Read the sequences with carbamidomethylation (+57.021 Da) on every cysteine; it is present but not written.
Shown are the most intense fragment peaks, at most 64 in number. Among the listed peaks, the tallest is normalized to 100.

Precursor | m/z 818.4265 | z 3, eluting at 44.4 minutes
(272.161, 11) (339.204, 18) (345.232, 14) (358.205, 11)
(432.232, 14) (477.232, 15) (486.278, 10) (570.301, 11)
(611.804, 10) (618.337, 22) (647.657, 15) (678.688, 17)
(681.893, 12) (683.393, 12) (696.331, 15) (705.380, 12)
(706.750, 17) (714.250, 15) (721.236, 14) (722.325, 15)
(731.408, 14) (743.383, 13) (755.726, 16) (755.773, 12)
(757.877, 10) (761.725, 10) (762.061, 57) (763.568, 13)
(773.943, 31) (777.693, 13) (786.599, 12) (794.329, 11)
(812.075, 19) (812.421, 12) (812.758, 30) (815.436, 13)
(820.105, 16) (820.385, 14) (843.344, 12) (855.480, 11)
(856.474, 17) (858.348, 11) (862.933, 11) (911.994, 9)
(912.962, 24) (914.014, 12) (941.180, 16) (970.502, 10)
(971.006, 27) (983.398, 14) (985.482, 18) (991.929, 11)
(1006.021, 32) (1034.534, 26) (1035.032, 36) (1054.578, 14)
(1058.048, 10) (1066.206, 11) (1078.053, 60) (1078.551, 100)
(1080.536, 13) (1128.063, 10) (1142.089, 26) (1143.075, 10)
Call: GLQSGADDYLAKPFLFEELLAR, probable, 90%
Modifications: none
Monoisotopic mass: 2452.2638 Da
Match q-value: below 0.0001
Observed mass: 2452.258 Da
Peak assignments:
(272.161, 11)[none] (339.204, 18)[none] (345.232, 14)[none] (358.205, 11)[none]
(432.232, 14)[none] (477.232, 15)[none] (486.278, 10)[none] (570.301, 11)[none]
(611.804, 10)[none] (618.337, 22)[none] (647.657, 15)[none] (678.688, 17)[none]
(681.893, 12)[y11²⁺] (683.393, 12)[none] (696.331, 15)[none] (705.380, 12)[none]
(706.750, 17)[none] (714.250, 15)[none] (721.236, 14)[none] (722.325, 15)[none]
(731.408, 14)[none] (743.383, 13)[none] (755.726, 16)[none] (755.773, 12)[none]
(757.877, 10)[none] (761.725, 10)[y20³⁺] (762.061, 57)[none] (763.568, 13)[none]
(773.943, 31)[y13²⁺] (777.693, 13)[none] (786.599, 12)[none] (794.329, 11)[none]
(812.075, 19)[none] (812.421, 12)[p-H2O³⁺] (812.758, 30)[p-NH3³⁺] (815.436, 13)[none]
(820.105, 16)[none] (820.385, 14)[none] (843.344, 12)[none] (855.480, 11)[y14²⁺]
(856.474, 17)[none] (858.348, 11)[none] (862.933, 11)[none] (911.994, 9)[none]
(912.962, 24)[none] (914.014, 12)[none] (941.180, 16)[none] (970.502, 10)[y16²⁺]
(971.006, 27)[none] (983.398, 14)[none] (985.482, 18)[none] (991.929, 11)[none]
(1006.021, 32)[y17²⁺] (1034.534, 26)[y18²⁺] (1035.032, 36)[y18²⁺+i] (1054.578, 14)[none]
(1058.048, 10)[none] (1066.206, 11)[none] (1078.053, 60)[y19²⁺] (1078.551, 100)[y19²⁺+i]
(1080.536, 13)[none] (1128.063, 10)[none] (1142.089, 26)[y20²⁺] (1143.075, 10)[none]

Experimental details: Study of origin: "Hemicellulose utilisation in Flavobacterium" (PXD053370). Derived from Flavobacterium sp. F52. Conditions of this sample: strain: DSM2064 (UW101); material: whole cells; medium: minimal A medium with glucose. Cleaved with trypsin. Measurements were performed with Orbitrap Fusion as the instrument.